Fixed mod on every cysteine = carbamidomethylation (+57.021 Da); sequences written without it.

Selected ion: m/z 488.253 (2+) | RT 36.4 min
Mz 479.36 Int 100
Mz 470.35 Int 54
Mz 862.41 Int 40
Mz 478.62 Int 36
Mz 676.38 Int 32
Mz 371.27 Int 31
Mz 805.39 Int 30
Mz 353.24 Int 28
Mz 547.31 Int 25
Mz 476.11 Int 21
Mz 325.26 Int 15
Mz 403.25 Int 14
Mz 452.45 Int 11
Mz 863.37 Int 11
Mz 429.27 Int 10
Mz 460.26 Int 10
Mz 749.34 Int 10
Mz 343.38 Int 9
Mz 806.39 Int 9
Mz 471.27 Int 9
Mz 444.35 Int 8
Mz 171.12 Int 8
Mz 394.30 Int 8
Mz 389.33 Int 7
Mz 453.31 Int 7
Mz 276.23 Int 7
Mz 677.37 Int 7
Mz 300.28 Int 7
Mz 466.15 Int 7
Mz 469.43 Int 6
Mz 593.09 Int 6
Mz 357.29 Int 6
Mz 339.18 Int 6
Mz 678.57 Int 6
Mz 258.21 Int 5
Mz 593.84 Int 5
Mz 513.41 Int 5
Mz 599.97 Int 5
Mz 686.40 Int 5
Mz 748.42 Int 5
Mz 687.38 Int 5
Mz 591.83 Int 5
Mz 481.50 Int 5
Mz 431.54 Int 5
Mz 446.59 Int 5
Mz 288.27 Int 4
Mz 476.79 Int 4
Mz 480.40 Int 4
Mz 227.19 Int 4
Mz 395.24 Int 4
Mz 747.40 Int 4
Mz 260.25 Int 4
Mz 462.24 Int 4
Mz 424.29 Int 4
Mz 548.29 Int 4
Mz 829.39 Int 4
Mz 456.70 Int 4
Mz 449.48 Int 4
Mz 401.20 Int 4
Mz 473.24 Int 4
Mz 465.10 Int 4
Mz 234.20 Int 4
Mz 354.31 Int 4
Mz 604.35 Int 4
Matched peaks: 276.23 y2 +EK, 389.33 y3 +L, 460.26 y4 +A, 547.31 y5 +S, 676.38 y6 +E, 805.39 y7 +E, 403.25 y7^2, 862.41 y8 +G, 171.12 b2 +LG, 300.28 b3 +E, 429.27 b4 +E, 829.39 b8, 258.21 y2-H2O, 371.27 y3-H2O, 401.20 a4, 479.36 precursor-H2O^2, 548.29 y5 M+1, 677.37 y6 M+1, 806.39 y7 M+1, 863.37 y8 M+1
Sequence: LGEESALEK (prob. 99%)
Modified residues: none
Theoretical neutral mass: 974.4920 Da
Intensity explained: 50%
Cleavages seen: 8 of 8
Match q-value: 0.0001
Source protein: Prominin-1 (CGI_10026281, K1PJ91)
Residues: 36-44

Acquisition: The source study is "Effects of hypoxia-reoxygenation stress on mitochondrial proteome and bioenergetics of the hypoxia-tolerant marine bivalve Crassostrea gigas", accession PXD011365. The material is from Magallana gigas. Experimental condition: material: gill mitochondria; extract: phosphoprotein-enriched mitochondrial proteins. Peptides were generated by digestion with trypsin. Fragmentation was done with CID. Expect fragment mass errors of up to 0.5 m/z.